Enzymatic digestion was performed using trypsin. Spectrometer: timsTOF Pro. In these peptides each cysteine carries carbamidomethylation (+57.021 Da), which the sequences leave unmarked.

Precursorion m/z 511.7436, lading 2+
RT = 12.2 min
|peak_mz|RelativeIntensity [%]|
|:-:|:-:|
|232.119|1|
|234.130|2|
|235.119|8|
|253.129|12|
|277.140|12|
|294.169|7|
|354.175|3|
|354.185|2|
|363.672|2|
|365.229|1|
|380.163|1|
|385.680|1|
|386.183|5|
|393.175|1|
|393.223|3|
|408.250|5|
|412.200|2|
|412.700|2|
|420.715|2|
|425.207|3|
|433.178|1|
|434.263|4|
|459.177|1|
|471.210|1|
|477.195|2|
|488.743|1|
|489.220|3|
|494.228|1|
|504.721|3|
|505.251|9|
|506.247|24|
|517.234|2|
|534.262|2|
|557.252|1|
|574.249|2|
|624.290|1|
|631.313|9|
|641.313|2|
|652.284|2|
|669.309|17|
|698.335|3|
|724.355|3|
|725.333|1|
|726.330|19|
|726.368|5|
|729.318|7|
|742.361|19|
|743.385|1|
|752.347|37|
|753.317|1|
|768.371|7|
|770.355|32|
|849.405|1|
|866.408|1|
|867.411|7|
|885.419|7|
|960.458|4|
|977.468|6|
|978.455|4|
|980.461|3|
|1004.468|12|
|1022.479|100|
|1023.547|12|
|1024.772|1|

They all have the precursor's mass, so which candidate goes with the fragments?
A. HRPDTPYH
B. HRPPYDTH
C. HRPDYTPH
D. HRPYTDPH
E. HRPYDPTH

Candidate C. Number of matched b and y ions: 6 for A, 4 for B, 11 for C, 7 for D and 6 for E.

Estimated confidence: 0.99
Peaks accounted for:
mz,ion
1022.48,prec
752.35,b6-H2O
770.36,b6
506.25,b4
742.36,a6
669.31,b5
253.13,y2
277.14,b2-NH3
235.12,y2-H2O
294.17,b2
867.41,b7
885.42,y7
729.32,y6
489.22,b4-NH3
425.21,b7-H2O(2+)
354.18,y3
517.23,y4
477.20,int. PDYT
652.28,b5-NH3
574.25,int. PDYTP
641.31,a5
385.68,b6(2+)
849.41,b7-H2O